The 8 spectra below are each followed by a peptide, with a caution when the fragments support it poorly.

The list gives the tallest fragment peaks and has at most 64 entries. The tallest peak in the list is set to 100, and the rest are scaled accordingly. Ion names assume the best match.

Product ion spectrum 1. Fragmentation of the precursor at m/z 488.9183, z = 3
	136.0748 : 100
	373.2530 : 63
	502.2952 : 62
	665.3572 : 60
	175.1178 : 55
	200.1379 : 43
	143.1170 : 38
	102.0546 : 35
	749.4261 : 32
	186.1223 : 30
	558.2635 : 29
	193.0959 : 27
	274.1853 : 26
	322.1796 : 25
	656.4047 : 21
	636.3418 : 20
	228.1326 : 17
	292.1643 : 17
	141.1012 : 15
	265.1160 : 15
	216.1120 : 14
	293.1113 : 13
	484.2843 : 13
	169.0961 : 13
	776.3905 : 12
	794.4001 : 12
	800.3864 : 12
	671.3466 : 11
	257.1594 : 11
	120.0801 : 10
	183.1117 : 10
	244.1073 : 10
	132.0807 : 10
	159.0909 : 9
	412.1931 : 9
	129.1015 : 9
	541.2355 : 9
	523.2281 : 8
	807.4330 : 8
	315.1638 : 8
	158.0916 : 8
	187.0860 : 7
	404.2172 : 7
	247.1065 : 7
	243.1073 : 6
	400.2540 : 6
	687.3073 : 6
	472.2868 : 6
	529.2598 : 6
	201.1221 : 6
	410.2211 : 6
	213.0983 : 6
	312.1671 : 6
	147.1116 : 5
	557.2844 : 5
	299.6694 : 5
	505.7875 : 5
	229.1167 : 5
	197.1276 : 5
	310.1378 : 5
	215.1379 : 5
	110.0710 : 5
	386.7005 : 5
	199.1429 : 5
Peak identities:
y1: 175.1178
y2: 274.1853
y3: 373.2530
y4: 502.2952
y5: 665.3572
y6: 794.4001
b4: 558.2635
b5: 671.3466
b6: 800.3864
y1-NH3: 158.0916
y2-NH3: 257.1594
y4-H2O: 484.2843
y6-H2O: 776.3905
b3-NH3: 412.1931
b4-NH3: 541.2355
int(VV): 199.1429
int(EV-CO): 201.1221
int(EV): 229.1167
int(EY-CO): 265.1160
int(EY): 293.1113
E immonium: 102.0546
Y immonium: 136.0748
W immonium: 159.0909
Proposed peptides:
1. [Carbamidomethyl]-GWKEIEYEVVR - 0.55
2. GWK[Carbamidomethyl]EIEYEVVR - 0.15
3. GWKE[Carbamidomethyl]IEYEVVR - 0.05
4. anything else - 0.25
The peaks do not settle the modification site.
Observed mass: 1463.733 Da

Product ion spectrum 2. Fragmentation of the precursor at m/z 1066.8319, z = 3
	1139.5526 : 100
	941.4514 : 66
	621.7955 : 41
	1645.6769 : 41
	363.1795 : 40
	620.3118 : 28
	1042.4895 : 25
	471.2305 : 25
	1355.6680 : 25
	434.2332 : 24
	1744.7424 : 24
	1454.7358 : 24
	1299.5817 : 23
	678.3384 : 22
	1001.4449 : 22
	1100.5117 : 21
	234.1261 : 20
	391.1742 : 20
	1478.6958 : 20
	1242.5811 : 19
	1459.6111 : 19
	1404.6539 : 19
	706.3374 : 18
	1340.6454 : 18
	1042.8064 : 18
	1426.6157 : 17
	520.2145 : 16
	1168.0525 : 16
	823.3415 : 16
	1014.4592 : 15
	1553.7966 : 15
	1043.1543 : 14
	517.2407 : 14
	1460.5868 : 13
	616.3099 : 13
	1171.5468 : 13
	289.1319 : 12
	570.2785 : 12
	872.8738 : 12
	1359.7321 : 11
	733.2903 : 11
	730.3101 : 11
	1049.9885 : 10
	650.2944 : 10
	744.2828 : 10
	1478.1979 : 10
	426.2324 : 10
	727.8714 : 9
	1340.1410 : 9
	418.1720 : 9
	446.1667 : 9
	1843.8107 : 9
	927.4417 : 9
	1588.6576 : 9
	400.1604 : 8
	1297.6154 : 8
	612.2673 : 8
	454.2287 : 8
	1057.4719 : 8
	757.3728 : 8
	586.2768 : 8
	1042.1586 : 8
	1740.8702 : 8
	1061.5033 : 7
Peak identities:
y4: 434.2332
y5: 620.3118
y6: 757.3728
y8: 941.4514
y8 2+: 471.2305
y10: 1139.5526
y10 2+: 570.2785
y11: 1299.5817
y11 2+: 650.2944
y12: 1459.6111
y12 2+: 730.3101
y13: 1588.6576
y14: 1645.6769
y14 2+: 823.3415
y15: 1744.7424
y15 2+: 872.8738
y16: 1843.8107
y19 2+: 1049.9885
y21 2+: 1168.0525
y25 2+: 1340.1410
y26 2+: 1404.6539
y27 2+: 1478.1979
b2: 391.1742
b3: 520.2145
b8: 1001.4449
b9: 1100.5117
b10: 1171.5468
b10 2+: 586.2768
b11: 1242.5811
b11 2+: 621.7955
b12: 1355.6680
b12 2+: 678.3384
b13: 1454.7358
b13 2+: 727.8714
b14: 1553.7966
b6-H2O: 733.2903
a2: 363.1795
int(VGEC[Carbamidomethyl]): 446.1667
y25 2+ M+1: 1340.6454
y27 2+ M+1: 1478.6958
Proposed peptides:
1. [Carbamidomethyl]-WFESSGIHVAALVVGEC[Carbamidomethyl]C[Carbamidomethyl]PTPSHWSATR - 0.85
2. anything else - 0.15
Mass error: -2.3 ppm | Intensity explained: 74% | Observed mass: 3197.474 Da

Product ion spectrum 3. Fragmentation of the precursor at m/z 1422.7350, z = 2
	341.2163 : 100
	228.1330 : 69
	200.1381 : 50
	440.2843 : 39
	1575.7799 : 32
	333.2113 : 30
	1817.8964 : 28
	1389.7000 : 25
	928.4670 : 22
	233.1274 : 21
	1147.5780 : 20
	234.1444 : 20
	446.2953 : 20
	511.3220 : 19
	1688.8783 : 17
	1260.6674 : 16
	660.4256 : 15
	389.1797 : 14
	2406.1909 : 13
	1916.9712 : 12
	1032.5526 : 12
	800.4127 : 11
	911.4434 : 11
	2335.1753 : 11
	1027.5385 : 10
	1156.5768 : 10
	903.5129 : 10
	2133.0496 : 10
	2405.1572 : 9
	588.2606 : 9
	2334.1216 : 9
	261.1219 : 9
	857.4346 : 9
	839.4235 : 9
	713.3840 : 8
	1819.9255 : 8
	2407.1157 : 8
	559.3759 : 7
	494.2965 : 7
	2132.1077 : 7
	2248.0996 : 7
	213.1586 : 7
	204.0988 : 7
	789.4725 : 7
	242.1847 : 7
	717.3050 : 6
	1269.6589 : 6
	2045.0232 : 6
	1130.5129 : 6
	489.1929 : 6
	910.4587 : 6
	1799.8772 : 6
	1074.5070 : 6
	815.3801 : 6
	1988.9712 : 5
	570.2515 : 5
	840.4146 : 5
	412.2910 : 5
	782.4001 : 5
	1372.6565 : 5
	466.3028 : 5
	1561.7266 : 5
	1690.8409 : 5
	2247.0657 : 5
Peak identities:
y2: 234.1444
y3: 333.2113
y4: 446.2953
y5: 559.3759
y6: 660.4256
y7: 789.4725
y8: 903.5129
y9: 1032.5526
y10: 1147.5780
y11: 1260.6674
y12: 1389.7000
y13: 1575.7799
y14: 1688.8783
y15: 1817.8964
y16: 1916.9712
y18: 2045.0232
y20: 2247.0657
y21: 2334.1216
y22: 2405.1572
b2: 228.1330
b3: 341.2163
b4: 440.2843
b5: 511.3220
b7: 713.3840
b8: 800.4127
b9: 857.4346
b10: 928.4670
b11: 1027.5385
b12: 1156.5768
b13: 1269.6589
y15-H2O: 1799.8772
b8-H2O: 782.4001
b9-H2O: 839.4235
b10-H2O: 910.4587
a2: 200.1381
a4: 412.2910
int(LV): 213.1586
Proposed peptides:
1. [Carbamidomethyl]-GILVASDSGAVELWELDENETLIVSK - 0.75
2. anything else - 0.25
Observed mass: 2843.455 Da

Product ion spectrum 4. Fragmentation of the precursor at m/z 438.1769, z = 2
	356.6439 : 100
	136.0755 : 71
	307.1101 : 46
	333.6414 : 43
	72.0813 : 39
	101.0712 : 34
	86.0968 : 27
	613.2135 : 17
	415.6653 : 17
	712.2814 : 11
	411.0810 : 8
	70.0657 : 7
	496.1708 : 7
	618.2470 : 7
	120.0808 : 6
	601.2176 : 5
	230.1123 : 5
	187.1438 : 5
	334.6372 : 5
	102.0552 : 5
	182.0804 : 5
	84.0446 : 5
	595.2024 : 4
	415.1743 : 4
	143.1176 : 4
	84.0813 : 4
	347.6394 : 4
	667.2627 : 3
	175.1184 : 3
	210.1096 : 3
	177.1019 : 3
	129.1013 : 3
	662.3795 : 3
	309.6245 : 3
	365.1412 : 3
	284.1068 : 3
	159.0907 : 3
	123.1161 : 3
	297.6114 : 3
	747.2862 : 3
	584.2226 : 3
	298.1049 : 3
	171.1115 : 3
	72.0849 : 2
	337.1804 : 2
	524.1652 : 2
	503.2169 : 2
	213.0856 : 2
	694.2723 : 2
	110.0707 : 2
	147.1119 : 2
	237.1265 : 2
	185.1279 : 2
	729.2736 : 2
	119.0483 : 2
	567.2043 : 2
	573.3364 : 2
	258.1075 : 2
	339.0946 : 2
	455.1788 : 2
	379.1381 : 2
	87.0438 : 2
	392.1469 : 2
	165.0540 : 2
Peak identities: -
Proposed peptides: unassigned
Observed mass: 874.339 Da

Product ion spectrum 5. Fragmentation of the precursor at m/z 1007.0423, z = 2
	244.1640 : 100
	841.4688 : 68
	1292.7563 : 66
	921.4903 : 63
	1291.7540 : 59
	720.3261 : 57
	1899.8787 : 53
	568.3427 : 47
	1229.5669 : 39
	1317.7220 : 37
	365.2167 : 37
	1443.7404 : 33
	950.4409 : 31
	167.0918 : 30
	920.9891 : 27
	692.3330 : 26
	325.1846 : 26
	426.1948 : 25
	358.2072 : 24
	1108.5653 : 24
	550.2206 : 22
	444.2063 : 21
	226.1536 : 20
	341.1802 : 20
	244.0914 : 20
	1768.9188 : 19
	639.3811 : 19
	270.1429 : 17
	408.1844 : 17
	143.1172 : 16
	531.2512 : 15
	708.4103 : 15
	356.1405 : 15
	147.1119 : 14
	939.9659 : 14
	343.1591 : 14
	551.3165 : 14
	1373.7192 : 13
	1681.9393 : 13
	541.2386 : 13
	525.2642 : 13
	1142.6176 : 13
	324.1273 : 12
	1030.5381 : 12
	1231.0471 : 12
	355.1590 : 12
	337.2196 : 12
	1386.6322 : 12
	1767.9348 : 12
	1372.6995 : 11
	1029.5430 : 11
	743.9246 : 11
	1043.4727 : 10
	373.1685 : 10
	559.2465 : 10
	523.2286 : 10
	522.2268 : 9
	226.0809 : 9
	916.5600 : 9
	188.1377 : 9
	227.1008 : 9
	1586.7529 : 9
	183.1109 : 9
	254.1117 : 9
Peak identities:
y1: 147.1119
y2: 244.1640
y3: 358.2072
y5: 568.3427
y6: 639.3811
b3: 325.1846
b6: 720.3261
y2-H2O: 226.1536
y3-NH3: 341.1802
y5-NH3: 551.3165
a6: 692.3330
int(PEE): 356.1405
Proposed peptides:
1. [Carbamidomethyl]-VAPEEHPTLLTEAPLNPK - 0.40
2. anything else - 0.60
Observed mass: 2012.070 Da

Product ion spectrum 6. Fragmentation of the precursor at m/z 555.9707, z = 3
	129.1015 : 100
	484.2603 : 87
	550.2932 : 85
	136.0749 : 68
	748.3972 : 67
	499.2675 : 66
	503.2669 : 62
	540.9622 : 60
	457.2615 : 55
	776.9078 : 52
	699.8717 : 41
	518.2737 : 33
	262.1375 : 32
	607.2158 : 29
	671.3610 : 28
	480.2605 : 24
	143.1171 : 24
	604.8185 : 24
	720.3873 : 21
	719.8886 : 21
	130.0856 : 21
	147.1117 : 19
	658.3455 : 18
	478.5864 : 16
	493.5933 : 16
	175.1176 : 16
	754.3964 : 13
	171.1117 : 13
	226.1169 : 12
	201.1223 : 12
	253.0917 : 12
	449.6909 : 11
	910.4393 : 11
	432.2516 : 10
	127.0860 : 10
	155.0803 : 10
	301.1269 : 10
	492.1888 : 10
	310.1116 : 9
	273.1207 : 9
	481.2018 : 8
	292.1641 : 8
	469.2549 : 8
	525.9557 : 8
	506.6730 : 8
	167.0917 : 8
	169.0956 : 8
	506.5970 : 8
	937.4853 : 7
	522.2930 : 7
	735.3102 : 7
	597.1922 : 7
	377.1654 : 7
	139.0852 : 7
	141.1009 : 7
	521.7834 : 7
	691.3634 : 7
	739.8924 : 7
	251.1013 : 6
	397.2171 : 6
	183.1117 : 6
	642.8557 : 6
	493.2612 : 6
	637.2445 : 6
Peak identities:
y1: 175.1176
y4: 432.2516
y6: 658.3455
y8 2+: 457.2615
y9 2+: 521.7834
y10 2+: 550.2932
y11 2+: 671.3610
y12 2+: 699.8717
y13 2+: 748.3972
y13 3+: 499.2675
y14 2+: 776.9078
y14 3+: 518.2737
b2: 171.1117
y12-NH3 2+: 691.3634
y13-NH3 2+: 739.8924
a2: 143.1171
Proposed peptides:
1. LGPGK[Glutaryl]GEVRPELGSR - 0.90
Mass error: +3.4 ppm | Intensity explained: 38% | Observed mass: 1664.890 Da

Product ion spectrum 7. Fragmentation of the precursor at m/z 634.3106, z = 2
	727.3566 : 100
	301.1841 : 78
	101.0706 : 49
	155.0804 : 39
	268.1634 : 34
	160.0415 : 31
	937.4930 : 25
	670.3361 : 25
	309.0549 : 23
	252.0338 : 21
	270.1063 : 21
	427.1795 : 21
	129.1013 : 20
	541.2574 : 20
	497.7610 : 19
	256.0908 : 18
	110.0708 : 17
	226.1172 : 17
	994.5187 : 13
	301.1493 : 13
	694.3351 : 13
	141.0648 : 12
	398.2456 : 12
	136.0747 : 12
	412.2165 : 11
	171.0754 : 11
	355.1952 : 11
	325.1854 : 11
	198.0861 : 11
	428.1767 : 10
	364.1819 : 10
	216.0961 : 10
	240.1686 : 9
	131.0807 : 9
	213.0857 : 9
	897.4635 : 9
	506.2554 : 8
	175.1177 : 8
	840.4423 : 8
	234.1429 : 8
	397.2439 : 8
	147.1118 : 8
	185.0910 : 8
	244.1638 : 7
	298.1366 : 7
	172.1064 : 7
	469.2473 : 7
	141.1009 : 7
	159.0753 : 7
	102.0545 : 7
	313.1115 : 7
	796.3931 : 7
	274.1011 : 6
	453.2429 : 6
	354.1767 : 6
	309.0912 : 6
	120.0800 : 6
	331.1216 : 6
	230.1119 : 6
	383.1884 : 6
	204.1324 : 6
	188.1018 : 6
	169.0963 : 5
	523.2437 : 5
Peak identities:
y1: 147.1118
y2: 244.1638
y6: 727.3566
y6 2+: 364.1819
y7: 840.4423
y8: 897.4635
y9: 994.5187
y9 2+: 497.7610
b2: 159.0753
b3: 274.1011
b5: 428.1767
b6: 541.2574
y1-H2O: 129.1013
y3-H2O: 412.2165
b2-H2O: 141.0648
b3-H2O: 256.0908
b6-H2O: 523.2437
a2: 131.0807
int(PGL): 268.1634
int(DPG): 270.1063
int(PAE): 298.1366
int(DPGL): 383.1884
E immonium: 102.0545
Proposed peptides:
1. ASDPGLPAEE[Carbamidomethyl]PK - 0.30
2. ASDPGLPAE[Carbamidomethyl]EPK - 0.30
3. anything else - 0.40
The peaks do not settle the modification site.
Observed mass: 1266.607 Da

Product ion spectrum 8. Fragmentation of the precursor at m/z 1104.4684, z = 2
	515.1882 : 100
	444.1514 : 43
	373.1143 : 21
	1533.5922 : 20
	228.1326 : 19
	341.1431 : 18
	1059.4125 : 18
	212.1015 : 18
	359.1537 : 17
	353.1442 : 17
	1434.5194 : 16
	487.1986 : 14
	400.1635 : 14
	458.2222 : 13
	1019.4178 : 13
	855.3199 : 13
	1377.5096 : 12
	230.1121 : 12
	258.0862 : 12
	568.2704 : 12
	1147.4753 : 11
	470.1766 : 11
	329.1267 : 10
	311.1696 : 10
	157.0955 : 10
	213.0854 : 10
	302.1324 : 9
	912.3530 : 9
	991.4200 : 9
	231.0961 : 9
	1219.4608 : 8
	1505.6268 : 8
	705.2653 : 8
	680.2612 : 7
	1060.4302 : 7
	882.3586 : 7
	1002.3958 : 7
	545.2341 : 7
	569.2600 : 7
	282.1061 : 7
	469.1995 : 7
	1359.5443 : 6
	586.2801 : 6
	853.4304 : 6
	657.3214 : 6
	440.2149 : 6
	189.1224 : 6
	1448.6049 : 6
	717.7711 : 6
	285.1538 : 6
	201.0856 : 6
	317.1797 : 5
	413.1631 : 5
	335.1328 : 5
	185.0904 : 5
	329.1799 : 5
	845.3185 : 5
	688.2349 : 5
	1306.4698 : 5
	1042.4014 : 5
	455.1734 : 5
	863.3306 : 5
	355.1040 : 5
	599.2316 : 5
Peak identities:
y2: 189.1224
y4: 317.1797
b2: 213.0854
b3: 373.1143
b4: 444.1514
b5: 515.1882
b8: 855.3199
b9: 912.3530
b10: 1059.4125
b12: 1306.4698
b13: 1377.5096
b14: 1434.5194
b15: 1533.5922
y3-H2O: 228.1326
y7-H2O: 657.3214
b3-H2O: 355.1040
a2: 185.0904
int(GV): 157.0955
int(EA): 201.0856
int(PN): 212.1015
int(QT): 230.1121
int(TE): 231.0961
int(PC[Carbamidomethyl]): 258.0862
int(GVQ): 285.1538
int(TEA): 302.1324
int(VQT-H2O): 311.1696
int(PC[Carbamidomethyl]A): 329.1267
int(VQT): 329.1799
int(PNE): 341.1431
int(QTE): 359.1537
int(PC[Carbamidomethyl]AA): 400.1635
int(VQTE): 458.2222
int(PNEGF): 545.2341
int(PNEGFC[Carbamidomethyl]): 705.2653
Proposed peptides:
1. DPC[Carbamidomethyl]AAPNEGFC[Carbamidomethyl]SAGVQTEAGVA - 0.99
Mass error: -1.7 ppm | Intensity explained: 68% | Observed mass: 2206.922 Da | Specificity: one end was not made by the enzyme

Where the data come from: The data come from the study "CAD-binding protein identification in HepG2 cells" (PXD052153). Sample source (organism): Homo sapiens. The study asks how CAD (trifunctional carbamoyl-phosphate synthase, aspartate transcarbamoylase, dihydroorotase) promotes cancer cell proliferation. FLAG-tagged CAD was affinity-purified from stably expressing HepG2 cells, and co-purifying proteins were identified by tandem mass spectrometry. Sample details: strain: HepG2; material: cell lysate; genotype: stable expression of FLAG-tagged CAD; treatment: pull-down with bait FLAG-CAD; extract: anti-FLAG M2 affinity purification, on-bead tryptic digest. Proteins were cut into peptides with trypsin. How were the spectra acquired? On Q Exactive, using HCD.